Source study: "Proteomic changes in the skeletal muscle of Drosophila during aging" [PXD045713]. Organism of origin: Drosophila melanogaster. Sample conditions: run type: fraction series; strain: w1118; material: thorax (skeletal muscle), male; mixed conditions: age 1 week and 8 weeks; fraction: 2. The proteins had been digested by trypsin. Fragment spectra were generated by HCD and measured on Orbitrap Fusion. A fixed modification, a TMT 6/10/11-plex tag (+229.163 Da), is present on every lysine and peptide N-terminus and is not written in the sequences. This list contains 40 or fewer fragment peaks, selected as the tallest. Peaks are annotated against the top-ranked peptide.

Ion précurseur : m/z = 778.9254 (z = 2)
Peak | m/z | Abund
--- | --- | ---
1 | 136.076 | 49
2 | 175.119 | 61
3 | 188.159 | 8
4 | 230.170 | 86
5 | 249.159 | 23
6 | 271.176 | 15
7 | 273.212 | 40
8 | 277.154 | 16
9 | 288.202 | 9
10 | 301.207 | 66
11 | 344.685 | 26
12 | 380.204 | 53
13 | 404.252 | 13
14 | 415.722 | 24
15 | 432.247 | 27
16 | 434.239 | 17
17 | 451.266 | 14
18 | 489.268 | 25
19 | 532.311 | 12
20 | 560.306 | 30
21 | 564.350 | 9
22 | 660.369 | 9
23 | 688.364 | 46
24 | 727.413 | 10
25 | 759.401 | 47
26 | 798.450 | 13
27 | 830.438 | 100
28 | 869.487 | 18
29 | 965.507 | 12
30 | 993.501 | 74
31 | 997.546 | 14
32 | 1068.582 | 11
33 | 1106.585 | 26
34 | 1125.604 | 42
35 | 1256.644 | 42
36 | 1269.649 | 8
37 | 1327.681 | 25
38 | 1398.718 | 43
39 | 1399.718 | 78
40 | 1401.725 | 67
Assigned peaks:
* 830.438 = b7+
* 230.170 = whole tag
* 993.501 = b8+
* 301.207 = b1+
* 175.119 = y1+
* 136.076 = imm Y
* 759.401 = b6+
* 688.364 = b5+
* 1256.644 = y11+
* 1125.604 = y10+
* 273.212 = a1+
* 560.306 = b4+
* 432.247 = b2+
* 1106.585 = b9+
* 489.268 = b3+
* 249.159 = internal YI-CO
* 869.487 = y7+
* 434.239 = y3-NH3+
* 277.154 = internal YI
* 271.176 = y2-NH3+
* 997.546 = y8+
* 451.266 = y3+
* 798.450 = y6+
* 404.252 = a2+
* 532.311 = a4+
* 965.507 = a8+
* 1068.582 = y9+
* 727.413 = y5+
* 288.202 = y2+
* 564.350 = y4+
* 660.369 = a5+
* 1269.649 = b10+
Candidates:
1) AMGAQAAYIYIR (prob. 99%)
Precursor error: -1.4 ppm | Bond coverage: 11 of 11 | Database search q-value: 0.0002 | Protein: NADH dehydrogenase [ubiquinone] flavoprotein 1, mitochondrial (ND-51, Q9VMI3) | Order taken from the database: none